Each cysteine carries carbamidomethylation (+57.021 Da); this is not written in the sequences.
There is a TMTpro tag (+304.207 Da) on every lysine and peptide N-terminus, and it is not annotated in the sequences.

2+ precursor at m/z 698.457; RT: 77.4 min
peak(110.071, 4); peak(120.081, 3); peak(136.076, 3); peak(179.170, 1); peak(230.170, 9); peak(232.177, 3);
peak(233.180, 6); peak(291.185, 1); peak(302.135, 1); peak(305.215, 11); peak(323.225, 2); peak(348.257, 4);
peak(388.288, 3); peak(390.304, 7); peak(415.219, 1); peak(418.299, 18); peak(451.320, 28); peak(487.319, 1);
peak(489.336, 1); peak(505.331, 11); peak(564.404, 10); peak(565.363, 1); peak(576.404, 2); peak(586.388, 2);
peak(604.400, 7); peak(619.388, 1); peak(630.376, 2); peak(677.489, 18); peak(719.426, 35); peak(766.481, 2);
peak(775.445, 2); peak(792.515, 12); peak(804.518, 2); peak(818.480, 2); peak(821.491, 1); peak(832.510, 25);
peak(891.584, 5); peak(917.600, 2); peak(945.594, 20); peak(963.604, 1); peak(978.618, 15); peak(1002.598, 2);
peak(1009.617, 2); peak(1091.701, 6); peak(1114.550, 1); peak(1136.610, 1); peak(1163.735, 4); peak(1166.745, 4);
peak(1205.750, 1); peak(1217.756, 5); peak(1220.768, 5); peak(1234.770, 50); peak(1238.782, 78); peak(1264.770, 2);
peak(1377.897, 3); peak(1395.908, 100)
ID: LSVDLIK
Match probability: 0.99
Explained intensity: 61% | Observed mass: 1394.899 Da | Residues whose order the peaks leave open: none
Fragment ions:
  302.135 int SVD
  305.215 intact tag
  390.304 a1
  415.219 int SVDL
  418.299 b1
  451.320 y1
  487.319 b2-H2O
  505.331 b2
  564.404 y2
  576.404 a3
  586.388 b3-H2O
  604.400 b3
  677.489 y3
  719.426 b4
  792.515 y4
  804.518 a5
  832.510 b5
  891.584 y5
  917.600 a6
  945.594 b6
  978.618 y6
  1395.908 prec

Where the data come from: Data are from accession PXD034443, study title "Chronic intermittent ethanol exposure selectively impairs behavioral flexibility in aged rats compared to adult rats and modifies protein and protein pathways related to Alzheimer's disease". The sample was prepared from Rattus norvegicus. The sample: material: hippocampus; time: aged (70 weeks old at start); tmt mix: ethanol gavage and water gavage rats; fraction: 13. Enzymatic digestion was performed using trypsin. Spectrometer: Q Exactive HF.